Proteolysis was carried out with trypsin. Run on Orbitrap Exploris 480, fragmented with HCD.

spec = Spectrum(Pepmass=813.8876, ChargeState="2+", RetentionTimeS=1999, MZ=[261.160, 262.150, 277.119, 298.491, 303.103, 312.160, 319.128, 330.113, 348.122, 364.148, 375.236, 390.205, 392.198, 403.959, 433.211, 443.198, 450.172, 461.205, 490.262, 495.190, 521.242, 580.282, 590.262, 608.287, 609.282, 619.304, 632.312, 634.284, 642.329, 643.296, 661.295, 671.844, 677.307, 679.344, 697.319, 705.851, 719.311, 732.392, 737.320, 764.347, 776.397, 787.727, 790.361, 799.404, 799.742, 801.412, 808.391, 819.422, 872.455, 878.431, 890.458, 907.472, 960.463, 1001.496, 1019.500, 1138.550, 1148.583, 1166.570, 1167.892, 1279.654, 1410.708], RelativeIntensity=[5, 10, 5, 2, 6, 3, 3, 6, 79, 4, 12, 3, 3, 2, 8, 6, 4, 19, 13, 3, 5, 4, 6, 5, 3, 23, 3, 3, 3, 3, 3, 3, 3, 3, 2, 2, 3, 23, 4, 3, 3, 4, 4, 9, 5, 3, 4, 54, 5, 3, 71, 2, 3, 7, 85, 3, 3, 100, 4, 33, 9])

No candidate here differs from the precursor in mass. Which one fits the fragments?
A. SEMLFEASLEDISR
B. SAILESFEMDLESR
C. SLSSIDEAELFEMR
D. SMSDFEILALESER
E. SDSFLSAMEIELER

A, i.e. SEMLFEASLEDISR. Number of matched b and y ions: 14 for A, 2 for B, 0 for C, 0 for D and 0 for E.

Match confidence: near certain, 99%
Annotation: 261.160 [internal-LF], 262.150 [y2], 277.119 [internal-FE], 330.113 [b3-H2O], 348.122 [b3], 375.236 [y3], 390.205 [internal-LFE], 392.198 [internal-MLF], 433.211 [a4], 443.198 [b4-H2O], 461.205 [b4], 490.262 [y4], 521.242 [internal-EMLF], 590.262 [b5-H2O], 619.304 [y5], 705.851 [y12++], 719.311 [b6-H2O], 732.392 [y6], 737.320 [b6], 801.412 [y7-H2O], 819.422 [y7], 872.455 [y8-H2O], 890.458 [y8], 1001.496 [y9-H2O], 1019.500 [y9], 1166.570 [y10], 1279.654 [y11]